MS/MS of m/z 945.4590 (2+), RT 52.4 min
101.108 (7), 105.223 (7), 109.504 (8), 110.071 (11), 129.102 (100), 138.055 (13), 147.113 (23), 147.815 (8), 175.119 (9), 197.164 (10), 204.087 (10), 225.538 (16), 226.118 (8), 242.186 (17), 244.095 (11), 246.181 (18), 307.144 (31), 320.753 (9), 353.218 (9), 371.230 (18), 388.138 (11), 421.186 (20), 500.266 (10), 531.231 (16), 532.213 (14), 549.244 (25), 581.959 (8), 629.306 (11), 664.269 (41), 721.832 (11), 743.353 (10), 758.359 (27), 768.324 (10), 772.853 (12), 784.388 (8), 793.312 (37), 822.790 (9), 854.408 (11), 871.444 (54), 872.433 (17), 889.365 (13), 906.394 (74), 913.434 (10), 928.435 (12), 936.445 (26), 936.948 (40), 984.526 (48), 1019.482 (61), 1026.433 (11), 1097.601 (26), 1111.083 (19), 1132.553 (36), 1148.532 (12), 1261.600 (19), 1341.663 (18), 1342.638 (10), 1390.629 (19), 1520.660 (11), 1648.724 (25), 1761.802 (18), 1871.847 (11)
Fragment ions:
y1 +K 147.113
y2 +C[Carbamidomethyl] 307.144
y3 +N 421.186
y4 +Q 549.244
y5 +D 664.269
y6 +E 793.312
y7 +L 906.394
y8 +I 1019.482
y9 +I 1132.553
y10 +Q[Deamidated] 1261.600
y11 +E 1390.629
y13 +EE 1648.724
y14 +L 1761.802
b2 +KL 242.186
b3 +E 371.230
b4 +E 500.266
b5 +E 629.306
b6 +Q[Deamidated] 758.359
b7 +I 871.444
b8 +I 984.526
b9 +L 1097.601
b11 +ED 1341.663
y1-H2O 129.102
y4-H2O 531.231
y4-NH3 532.213
y7-NH3 889.365
b3-H2O 353.218
b7-NH3 854.408
a1 101.108
parent-H2O++ 936.445
parent-NH3++ 936.948
Best hit: KLEEEQ[Deamidated]IILEDQNC[Carbamidomethyl]K
Probability: 0.99
Also possible: -
Molecular formula: C79H132N20O31S
Monoisotopic mass: 1888.9088 Da
Error: -2.8 ppm
Bond coverage: 14 of 14
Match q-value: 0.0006
Protein match: Myosin-9 (MYH9, P35579)
Protein's organism: Homo sapiens
Observed mass: 1888.903 Da

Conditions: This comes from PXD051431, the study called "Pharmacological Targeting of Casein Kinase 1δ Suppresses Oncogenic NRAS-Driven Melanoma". The sample was sourced from Homo sapiens. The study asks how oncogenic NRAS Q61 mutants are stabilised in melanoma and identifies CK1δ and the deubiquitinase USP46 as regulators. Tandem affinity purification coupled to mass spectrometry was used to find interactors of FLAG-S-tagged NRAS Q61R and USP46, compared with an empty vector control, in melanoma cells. Sample conditions: material: cells; treatment: bait: FLAG-S-USP46; extract: tandem affinity purification (anti-FLAG then S-protein). Digestion: trypsin. Instrument = Q Exactive; fragmentation = HCD.